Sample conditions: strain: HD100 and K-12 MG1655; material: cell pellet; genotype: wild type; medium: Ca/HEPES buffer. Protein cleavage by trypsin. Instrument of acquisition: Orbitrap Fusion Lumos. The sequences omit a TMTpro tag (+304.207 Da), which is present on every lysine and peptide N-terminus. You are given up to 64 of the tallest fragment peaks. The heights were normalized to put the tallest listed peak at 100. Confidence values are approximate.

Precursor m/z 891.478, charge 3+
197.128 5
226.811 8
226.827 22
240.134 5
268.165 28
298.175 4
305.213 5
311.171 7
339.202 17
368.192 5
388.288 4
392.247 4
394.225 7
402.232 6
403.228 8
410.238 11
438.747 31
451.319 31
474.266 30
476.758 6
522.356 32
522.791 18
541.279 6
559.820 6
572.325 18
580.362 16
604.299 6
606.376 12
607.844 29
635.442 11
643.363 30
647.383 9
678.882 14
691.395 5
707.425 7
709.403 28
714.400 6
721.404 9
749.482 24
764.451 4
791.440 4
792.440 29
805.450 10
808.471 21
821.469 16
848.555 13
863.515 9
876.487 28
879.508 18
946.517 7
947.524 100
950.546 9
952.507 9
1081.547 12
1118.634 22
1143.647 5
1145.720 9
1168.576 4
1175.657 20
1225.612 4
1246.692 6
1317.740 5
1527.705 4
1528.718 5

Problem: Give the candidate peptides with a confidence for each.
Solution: STLTNMESGMGNPSLVNLAK (very high, 99%)

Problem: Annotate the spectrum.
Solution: 298.175 -> internal-PSL, 305.213 -> cleaved tag, 392.247 -> b1, 451.319 -> y1, 522.356 -> y2, 606.376 -> b3, 635.442 -> y3, 707.425 -> b4, 749.482 -> y4, 821.469 -> b5, 848.555 -> y5, 952.507 -> b6, 1081.547 -> b7, 1145.720 -> y8, 1168.576 -> b8, 1225.612 -> b9, 1527.705 -> b12, 1528.718 -> b12+i
Probable co-eluting peptide: WGVSAAAPVAAAAAGPAAAVEEK [z=3] - 580.362 -> y2, 647.383 -> b3, 709.403 -> y3, 805.450 -> b5, 808.471 -> y4, 876.487 -> b6, 879.508 -> y5, 947.524 -> b7, 950.546 -> y6, 1118.634 -> y8, 1143.647 -> b9, 1175.657 -> y9, 1246.692 -> y10